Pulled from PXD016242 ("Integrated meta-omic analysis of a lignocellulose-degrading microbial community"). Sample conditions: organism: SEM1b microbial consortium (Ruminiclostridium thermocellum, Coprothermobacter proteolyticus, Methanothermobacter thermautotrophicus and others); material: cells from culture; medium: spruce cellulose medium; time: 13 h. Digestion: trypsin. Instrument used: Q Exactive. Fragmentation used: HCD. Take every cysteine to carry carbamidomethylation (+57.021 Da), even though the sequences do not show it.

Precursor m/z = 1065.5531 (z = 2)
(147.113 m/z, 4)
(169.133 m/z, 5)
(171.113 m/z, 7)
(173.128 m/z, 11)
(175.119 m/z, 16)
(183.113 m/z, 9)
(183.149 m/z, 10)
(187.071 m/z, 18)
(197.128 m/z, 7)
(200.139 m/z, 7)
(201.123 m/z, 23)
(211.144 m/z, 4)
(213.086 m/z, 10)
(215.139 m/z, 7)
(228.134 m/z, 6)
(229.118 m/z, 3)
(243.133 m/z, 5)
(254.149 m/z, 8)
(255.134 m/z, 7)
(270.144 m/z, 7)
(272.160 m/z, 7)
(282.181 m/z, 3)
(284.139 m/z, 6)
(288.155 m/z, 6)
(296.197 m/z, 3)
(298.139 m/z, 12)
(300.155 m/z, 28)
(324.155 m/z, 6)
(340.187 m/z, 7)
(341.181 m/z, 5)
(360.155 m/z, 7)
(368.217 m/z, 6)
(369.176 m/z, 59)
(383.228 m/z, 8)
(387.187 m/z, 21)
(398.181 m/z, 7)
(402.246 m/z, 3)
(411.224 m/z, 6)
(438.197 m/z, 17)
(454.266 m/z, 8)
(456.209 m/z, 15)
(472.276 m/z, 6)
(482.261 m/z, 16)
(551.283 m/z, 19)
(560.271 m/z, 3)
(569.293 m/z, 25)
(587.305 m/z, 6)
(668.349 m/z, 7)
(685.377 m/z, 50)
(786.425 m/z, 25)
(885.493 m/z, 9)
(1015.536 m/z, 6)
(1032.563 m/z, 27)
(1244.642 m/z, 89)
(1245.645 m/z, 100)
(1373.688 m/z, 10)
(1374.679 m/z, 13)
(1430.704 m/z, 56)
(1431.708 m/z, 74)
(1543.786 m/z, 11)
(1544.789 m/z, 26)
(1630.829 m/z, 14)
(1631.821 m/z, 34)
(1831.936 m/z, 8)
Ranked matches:
1. DAISLSIGEPDFVTPWNIR, very high
Modified residues: none | Precursor mass error: +5.8 ppm | Intensity explained: 75% | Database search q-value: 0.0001 | Protein match: Aminotransferase (Cthe_0363, A3DCC2) | Protein's organism: Acetivibrio thermocellus | Observed mass: 2129.092 Da | Stretches of unproven order: D1-A2, P10-D11, P15-W16, N17-I18
Marked peaks: 171.11: int. IG; 173.13: int. IS-CO; 175.12: y1; 183.11: int. IS-H2O; 187.07: b2; 200.14: int. NI-CO; 201.12: int. IS; 213.09: int. PD; 228.13: int. NI; 270.14: int. SLS-H2O; 272.16: a3; 284.14: int. PW; 288.16: int. SLS; 300.16: b3; 360.16: int. PDF; 369.18: b4-H2O; 387.19: b4; 398.18: int. PWN; 402.25: y3; 482.26: b5-H2O; 560.27: int. PDFVT; 569.29: b6-H2O; 587.31: b6; 668.35: y5-NH3; 685.38: y5; 786.43: y6; 885.49: y7; 1015.54: y8-NH3; 1032.56: y8; 1244.64: y10; 1245.65: y10 13C; 1373.69: y11; 1430.70: y12; 1431.71: y12 13C; 1543.79: y13; 1630.83: y14